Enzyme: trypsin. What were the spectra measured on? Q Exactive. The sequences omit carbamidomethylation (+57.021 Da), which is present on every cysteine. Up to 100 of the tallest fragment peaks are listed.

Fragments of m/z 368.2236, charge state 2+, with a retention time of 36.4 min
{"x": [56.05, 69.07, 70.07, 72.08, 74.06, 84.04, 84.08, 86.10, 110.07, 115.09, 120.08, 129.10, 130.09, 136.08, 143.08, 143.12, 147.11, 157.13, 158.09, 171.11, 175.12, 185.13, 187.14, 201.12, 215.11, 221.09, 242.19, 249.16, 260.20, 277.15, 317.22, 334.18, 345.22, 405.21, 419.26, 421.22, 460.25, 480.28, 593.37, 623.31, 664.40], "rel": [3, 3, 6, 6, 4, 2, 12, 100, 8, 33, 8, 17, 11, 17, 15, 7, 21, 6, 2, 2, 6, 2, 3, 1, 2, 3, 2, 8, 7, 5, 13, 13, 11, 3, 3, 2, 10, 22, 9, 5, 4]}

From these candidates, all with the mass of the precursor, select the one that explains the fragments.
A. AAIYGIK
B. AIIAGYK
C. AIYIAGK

Chosen: A (AAIYGIK).

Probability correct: 99%
Interpreted peaks:
y1 147.11
y2 260.20
y3 317.22
y4 480.28
y5 593.37
y6 664.40
b2 143.08
y1-18 129.10
y1-17 130.09
y2-18 242.19
a2 115.09
GI-28 internal 143.12
AI-28 internal 157.13
GI internal 171.11
AI internal 185.13
YG internal 221.09
IY-28 internal 249.16
IY internal 277.15
IYG internal 334.18
AIYG internal 405.21
imm. K-17 84.08
imm. L/I 86.10
imm. Y 136.08